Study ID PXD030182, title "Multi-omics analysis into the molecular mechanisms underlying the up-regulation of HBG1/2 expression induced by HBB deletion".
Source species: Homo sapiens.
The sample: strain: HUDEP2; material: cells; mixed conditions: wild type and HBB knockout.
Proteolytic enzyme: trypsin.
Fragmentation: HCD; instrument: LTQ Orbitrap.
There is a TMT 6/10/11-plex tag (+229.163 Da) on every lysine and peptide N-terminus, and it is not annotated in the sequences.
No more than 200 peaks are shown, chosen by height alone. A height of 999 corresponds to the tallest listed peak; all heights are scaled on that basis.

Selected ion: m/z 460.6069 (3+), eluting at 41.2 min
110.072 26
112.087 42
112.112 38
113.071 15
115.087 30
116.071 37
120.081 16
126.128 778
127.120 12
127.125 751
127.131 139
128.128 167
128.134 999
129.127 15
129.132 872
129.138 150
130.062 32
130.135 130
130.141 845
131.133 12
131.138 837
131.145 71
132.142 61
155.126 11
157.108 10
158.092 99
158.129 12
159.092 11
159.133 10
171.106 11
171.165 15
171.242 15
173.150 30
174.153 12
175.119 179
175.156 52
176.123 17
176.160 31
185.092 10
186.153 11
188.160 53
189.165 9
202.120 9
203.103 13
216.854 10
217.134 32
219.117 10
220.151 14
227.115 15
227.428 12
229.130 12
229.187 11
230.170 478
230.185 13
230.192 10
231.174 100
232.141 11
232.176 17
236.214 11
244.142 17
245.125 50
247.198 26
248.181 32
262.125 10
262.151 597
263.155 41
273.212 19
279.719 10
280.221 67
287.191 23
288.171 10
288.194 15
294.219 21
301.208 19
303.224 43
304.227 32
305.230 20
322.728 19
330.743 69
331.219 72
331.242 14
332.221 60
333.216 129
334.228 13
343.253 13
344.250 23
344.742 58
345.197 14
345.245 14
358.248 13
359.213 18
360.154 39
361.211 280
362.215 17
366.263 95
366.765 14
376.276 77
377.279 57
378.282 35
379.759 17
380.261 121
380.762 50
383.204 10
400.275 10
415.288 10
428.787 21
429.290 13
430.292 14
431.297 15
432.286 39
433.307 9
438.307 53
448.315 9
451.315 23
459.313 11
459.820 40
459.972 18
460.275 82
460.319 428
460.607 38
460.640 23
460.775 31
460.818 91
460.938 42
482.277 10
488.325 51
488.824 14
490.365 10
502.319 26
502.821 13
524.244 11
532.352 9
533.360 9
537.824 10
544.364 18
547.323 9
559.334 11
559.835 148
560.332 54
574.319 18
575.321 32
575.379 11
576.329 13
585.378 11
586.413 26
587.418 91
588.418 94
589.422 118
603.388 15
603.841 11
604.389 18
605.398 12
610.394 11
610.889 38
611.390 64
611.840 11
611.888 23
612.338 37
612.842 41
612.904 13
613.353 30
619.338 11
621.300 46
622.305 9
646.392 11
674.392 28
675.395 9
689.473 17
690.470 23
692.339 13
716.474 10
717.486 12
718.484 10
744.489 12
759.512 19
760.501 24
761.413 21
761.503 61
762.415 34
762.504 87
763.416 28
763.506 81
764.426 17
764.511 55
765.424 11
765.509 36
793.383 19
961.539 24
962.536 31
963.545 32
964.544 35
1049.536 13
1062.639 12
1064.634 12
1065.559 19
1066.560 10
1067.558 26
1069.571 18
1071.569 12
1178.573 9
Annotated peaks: [(175.119, "y1 +R"), (262.151, "y2 +S"), (524.244, "y4 +FD"), (621.300, "y5 +P"), (692.339, "y6 +A"), (793.383, "y7 +T"), (294.219, "b1(2+) +K"), (344.742, "b2(2+) +T"), (759.512, "b3 +A"), (380.261, "b3(2+)"), (428.787, "b4(2+) +P"), (502.319, "b5(2+) +F"), (559.835, "b6(2+) +D"), (157.108, "y1-H2O"), (158.092, "y1-NH3"), (244.142, "y2-H2O"), (245.125, "y2-NH3"), (360.154, "y3-NH3"), (460.607, "parent(3+)"), (112.087, "R-NH3 immonium"), (120.081, "F immonium"), (230.170, "whole tag"), (126.128, "tag reporter"), (127.120, "tag reporter"), (127.125, "tag reporter"), (127.131, "tag reporter"), (128.128, "tag reporter"), (128.134, "tag reporter"), (129.127, "tag reporter"), (129.132, "tag reporter"), (129.138, "tag reporter"), (130.135, "tag reporter"), (130.141, "tag reporter"), (131.133, "tag reporter"), (131.138, "tag reporter"), (131.145, "tag reporter"), (132.142, "tag reporter isotope"), (176.123, "y1 isotope"), (231.174, "whole tag isotope"), (232.176, "whole tag 2nd isotope"), (263.155, "y2 isotope"), (345.245, "b2(2+) isotope"), (380.762, "b3(2+) isotope"), (429.290, "b4(2+) isotope"), (502.821, "b5(2+) isotope"), (560.332, "b6(2+) isotope"), (622.305, "y5 isotope")]
Possible sequences:
1) KTAPFDSR, probability 99%
Matched intensity: 64%; Bond coverage: 7 of 7; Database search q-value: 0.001; Protein: Cytochrome c oxidase subunit 6B1 (COX6B1, P14854); Protein positions: 13-20; Observed mass: 1378.799 Da; Peptide ends: one end was not made by the enzyme; Residues whose order the peaks leave open: none